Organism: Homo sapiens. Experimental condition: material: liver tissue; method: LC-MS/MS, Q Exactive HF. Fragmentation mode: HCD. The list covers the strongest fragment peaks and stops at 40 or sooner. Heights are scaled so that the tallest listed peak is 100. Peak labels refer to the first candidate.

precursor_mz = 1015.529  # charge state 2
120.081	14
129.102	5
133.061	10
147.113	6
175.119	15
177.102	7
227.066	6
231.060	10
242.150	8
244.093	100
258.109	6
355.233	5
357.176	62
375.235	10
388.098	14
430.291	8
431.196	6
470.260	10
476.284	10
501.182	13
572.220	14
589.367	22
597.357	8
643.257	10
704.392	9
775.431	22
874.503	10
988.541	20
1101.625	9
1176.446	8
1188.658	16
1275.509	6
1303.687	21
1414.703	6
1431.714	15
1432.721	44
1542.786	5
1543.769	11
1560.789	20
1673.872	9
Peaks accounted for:
y1: 175.119
b2-NH3: 227.066
QL internal: 242.150
b2: 244.093
QE internal: 258.109
QLL internal: 355.233
b3: 357.176
y3: 375.235
b4: 470.260
y4: 476.284
y5: 589.367
y6: 704.392
y7: 775.431
y8: 874.503
y9: 988.541
y10: 1101.625
y11: 1188.658
y12: 1303.687
y13: 1432.721
y14-H2O: 1542.786
y14-NH3: 1543.769
y14: 1560.789
y15: 1673.872
Peptide matches:
1. N[+0.9840]QLLQEDSLNVADLTSLR, 0.55
2. NQ[+0.9840]LLQEDSLNVADLTSLR, 0.35
Protein match: Proteasome activator complex subunit 2 (PSME2, Q9UL46)